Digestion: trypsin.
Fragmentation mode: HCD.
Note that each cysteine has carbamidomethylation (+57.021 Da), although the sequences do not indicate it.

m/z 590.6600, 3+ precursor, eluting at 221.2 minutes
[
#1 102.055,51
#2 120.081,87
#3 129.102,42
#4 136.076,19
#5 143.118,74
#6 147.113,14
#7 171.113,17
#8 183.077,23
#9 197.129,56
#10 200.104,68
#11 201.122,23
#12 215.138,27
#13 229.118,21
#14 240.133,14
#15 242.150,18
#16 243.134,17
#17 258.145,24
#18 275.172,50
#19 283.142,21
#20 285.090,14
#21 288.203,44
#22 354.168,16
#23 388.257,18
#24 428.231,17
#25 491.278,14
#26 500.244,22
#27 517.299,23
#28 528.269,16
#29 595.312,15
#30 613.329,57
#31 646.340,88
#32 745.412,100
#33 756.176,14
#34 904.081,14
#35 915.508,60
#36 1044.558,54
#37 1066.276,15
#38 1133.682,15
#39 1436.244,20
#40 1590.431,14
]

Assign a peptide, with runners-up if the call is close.
#1 AQATQLLEGLVQ[+0.9840]ELQK, 0.99

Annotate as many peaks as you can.
imm(E) (102.06) | y1-H2O (129.10) | internal GL-CO (143.12) | y1 (147.11) | internal GL (171.11) | b2-NH3 (183.08) | b2 (200.10) | internal VQ[+0.9840]-CO (201.12) | internal LE-CO (215.14) | internal VQ[+0.9840] (229.12) | internal QL (242.15) | internal LE (243.13) | y2-NH3 (258.15) | y2 (275.17) | y3 (388.26) | b5 (500.24) | y4 (517.30) | b6-H2O (595.31) | b6 (613.33) | y5 (646.34) | y6 (745.41) | y8 (915.51) | y9 (1044.56)

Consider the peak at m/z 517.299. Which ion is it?
The annotation at m/z 517.299 is y4, which stands for the last 4 residues (ELQK), charge 1+.

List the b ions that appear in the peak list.
b2, b5 and b6.

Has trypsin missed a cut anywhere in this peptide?
None were missed.

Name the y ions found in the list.
y1, y2, y3, y4, y5, y6, y8 and y9.